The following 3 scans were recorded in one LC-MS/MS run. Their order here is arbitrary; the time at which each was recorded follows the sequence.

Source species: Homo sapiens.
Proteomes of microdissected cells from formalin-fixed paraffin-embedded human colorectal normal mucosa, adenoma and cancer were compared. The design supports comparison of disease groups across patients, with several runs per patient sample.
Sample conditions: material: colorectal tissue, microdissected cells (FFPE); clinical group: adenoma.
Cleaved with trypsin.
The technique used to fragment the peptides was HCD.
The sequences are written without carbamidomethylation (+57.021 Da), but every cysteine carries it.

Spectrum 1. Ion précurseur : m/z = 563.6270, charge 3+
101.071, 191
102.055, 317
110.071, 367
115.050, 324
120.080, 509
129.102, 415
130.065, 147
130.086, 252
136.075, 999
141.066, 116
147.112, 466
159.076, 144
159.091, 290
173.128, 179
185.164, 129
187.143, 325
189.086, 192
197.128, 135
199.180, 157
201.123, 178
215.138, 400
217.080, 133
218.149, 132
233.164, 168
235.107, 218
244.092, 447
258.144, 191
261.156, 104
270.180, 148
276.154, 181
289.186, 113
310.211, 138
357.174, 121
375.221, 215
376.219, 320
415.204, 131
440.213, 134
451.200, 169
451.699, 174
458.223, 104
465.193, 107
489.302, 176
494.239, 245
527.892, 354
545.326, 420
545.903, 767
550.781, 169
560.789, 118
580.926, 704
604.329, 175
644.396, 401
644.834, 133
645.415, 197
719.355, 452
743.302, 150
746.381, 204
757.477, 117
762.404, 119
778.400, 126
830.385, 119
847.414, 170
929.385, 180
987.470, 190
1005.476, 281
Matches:
#1 GGELTLLGTQDDISAAK (confidence 0.99)
Ions assigned:
101.071	Q immonium
102.055	E immonium
115.050	b2
129.102	y1-H2O
130.086	y1-NH3
147.112	y1
201.123	y2-NH3
218.149	y2
244.092	b3
289.186	y3
357.174	b4
376.219	y4
415.204	y8-H2O++
440.213	b5-H2O
458.223	b5
489.302	y5
494.239	y10-H2O++
550.781	y11-H2O++
604.329	y6
719.355	y7
830.385	y8-NH3
847.414	y8
987.470	y10-H2O
1005.476	y10
RT: 136.6 min

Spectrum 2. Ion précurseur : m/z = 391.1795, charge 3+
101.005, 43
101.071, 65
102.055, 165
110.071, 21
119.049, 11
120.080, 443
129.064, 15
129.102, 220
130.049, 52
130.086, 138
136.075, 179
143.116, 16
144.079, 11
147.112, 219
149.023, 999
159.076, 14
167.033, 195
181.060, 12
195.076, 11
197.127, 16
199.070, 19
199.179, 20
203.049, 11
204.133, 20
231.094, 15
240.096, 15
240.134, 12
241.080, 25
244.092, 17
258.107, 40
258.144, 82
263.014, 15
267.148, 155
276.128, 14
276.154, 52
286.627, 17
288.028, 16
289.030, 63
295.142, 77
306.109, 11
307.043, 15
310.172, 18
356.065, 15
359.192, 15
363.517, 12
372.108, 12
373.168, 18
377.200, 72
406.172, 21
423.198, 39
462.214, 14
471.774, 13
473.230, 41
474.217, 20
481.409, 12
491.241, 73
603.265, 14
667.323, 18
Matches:
#1 FFQEENTEK (confidence 0.99)
Ions assigned:
101.071	Q immonium
102.055	E immonium
120.080	F immonium
129.102	y1-H2O
130.086	y1-NH3
147.112	y1
258.144	y2-H2O
267.148	a2
276.154	y2
295.142	b2
359.192	y3-H2O
377.200	y3
406.172	b3-NH3
423.198	b3
473.230	y4-H2O
474.217	y4-NH3
491.241	y4
603.265	y5-NH3
RT: 51.6 min

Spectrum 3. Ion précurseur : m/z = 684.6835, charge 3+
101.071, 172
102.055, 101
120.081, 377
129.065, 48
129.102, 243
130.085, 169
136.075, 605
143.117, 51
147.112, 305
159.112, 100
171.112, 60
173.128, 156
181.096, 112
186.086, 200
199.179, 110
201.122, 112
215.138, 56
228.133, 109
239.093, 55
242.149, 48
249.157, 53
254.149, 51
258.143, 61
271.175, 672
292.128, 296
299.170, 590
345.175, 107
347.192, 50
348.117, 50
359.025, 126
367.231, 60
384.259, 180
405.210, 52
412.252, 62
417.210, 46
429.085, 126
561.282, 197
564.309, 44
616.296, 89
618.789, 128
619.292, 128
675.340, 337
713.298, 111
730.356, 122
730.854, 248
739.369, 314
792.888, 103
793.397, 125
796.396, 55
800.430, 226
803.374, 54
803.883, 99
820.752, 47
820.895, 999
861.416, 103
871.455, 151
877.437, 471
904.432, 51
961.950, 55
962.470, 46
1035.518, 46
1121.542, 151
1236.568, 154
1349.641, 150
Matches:
#1 AGGLIYQLDSYAPRAEAEK (confidence 0.99)
Ions assigned:
101.071	a2
102.055	E immonium
129.065	b2
129.102	y1-H2O
130.085	y1-NH3
136.075	Y immonium
143.117	internal-GL-CO
147.112	y1
171.112	internal-GL
186.086	b3
228.133	internal-GGL
242.149	internal-QL
258.143	y2-H2O
271.175	a4
292.128	internal-YQ
299.170	b4
347.192	y3
384.259	a5
405.210	internal-IYQ
412.252	b5
561.282	y10++
618.789	y11++
619.292	y11++ iso1
675.340	y12++
730.356	y13-H2O++
730.854	y13-NH3++
739.369	y13++
800.430	y7
820.895	y14++
871.455	y8
877.437	y15++
1121.542	y10
1236.568	y11
1349.641	b13
RT: 144.1 min